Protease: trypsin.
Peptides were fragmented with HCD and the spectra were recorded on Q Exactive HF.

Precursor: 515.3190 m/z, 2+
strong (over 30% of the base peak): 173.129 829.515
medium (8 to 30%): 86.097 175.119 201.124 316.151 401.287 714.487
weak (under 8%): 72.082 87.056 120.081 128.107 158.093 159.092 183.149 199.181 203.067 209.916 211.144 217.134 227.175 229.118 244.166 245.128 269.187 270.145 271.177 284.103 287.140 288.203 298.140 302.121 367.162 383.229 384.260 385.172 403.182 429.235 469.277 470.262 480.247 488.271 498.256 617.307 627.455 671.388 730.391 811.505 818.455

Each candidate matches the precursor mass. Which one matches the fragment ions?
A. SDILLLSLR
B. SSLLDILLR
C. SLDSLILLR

Answer: C

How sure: 99%
Fragment assignments:
175.12,y1
288.20,y2
401.29,y3
627.46,y5
714.49,y6
829.52,y7
201.12,b2
316.15,b3
403.18,b4
158.09,y1-NH3
271.18,y2-NH3
384.26,y3-NH3
811.51,y7-H2O
298.14,b3-H2O
385.17,b4-H2O
498.26,b5-H2O
173.13,a2
199.18,internal LI-CO
203.07,internal DS
227.18,internal LI
229.12,internal LD
429.24,internal LDSL
86.10,L/I immonium